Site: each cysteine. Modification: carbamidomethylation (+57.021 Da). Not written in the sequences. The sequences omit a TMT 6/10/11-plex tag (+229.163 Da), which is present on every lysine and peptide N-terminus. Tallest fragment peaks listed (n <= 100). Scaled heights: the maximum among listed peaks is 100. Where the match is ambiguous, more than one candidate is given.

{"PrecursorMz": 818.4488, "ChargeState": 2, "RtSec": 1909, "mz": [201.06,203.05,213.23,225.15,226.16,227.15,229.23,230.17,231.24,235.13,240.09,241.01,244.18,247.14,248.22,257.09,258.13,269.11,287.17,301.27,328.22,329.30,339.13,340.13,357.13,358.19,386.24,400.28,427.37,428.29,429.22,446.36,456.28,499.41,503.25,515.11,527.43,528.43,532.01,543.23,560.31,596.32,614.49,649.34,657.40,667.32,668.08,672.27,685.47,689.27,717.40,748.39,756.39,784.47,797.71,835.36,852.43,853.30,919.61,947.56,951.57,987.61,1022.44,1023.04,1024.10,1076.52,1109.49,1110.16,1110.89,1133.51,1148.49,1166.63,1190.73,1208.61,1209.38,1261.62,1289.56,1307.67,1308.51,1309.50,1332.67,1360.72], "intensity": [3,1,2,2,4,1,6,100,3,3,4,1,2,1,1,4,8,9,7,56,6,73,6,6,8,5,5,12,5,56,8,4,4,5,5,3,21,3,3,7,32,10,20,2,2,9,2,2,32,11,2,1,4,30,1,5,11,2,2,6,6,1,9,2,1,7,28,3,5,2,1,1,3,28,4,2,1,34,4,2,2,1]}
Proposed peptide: VVVSAVYEGGAAER (confident, 99%)
Mods: only the fixed ones
Formula: C69[13C]4H119N18[15N]O23
Calculated mass: 1634.8831 Da
Share of listed intensity explained: 69%
Cleavages seen: 11 of 13
Protein's organism: Mus musculus
Peak annotations: 287.17 y2-NH3, 301.27 a1, 329.30 b1, 357.13 y3-H2O, 400.28 a2, 428.29 b2, 446.36 y4, 499.41 a3, 503.25 y5, 527.43 b3, 528.43 b3 iso1, 543.23 y6-NH3, 560.31 y6, 596.32 b4-H2O, 614.49 b4, 657.40 a5, 667.32 b5-H2O, 672.27 y7-NH3, 685.47 b5, 689.27 y7, 784.47 b6, 835.36 y8-NH3, 852.43 y8, 853.30 y8 iso1, 919.61 a7, 947.56 b7, 951.57 y9, 1022.44 y10, 1076.52 b8, 1109.49 y11, 1190.73 b10, 1208.61 y12, 1261.62 b11, 1307.67 y13, 1308.51 y13 iso1

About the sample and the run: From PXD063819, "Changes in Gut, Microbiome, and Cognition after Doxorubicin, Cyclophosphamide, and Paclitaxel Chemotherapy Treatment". Organism of origin: Mus musculus. Digestion protease: trypsin. Mass spectrometer: Orbitrap Eclipse. MS2 resolution: low (0.5 m/z tolerance).